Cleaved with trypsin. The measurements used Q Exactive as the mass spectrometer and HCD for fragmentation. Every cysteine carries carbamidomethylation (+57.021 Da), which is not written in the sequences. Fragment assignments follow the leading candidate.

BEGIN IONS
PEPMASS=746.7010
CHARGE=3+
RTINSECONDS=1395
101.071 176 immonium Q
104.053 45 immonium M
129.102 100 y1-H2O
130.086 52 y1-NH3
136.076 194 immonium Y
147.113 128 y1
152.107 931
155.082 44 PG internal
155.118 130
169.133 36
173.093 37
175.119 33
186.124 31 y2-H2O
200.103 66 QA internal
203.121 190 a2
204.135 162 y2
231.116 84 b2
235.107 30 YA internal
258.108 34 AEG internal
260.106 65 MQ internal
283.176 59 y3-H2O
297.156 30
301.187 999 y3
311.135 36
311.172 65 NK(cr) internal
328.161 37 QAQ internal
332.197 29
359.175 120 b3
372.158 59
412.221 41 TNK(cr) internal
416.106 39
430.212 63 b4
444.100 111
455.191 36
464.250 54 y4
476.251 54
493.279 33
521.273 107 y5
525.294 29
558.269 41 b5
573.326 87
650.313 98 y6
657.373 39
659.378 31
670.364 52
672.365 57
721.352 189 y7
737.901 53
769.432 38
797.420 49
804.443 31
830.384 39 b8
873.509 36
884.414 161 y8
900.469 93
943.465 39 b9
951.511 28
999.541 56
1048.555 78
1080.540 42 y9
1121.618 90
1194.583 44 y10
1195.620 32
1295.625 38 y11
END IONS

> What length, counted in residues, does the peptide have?
20 residues in total.

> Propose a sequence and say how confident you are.
* VMQAQGSQLTNK(cr)YAEGYPGK (confidence 99%)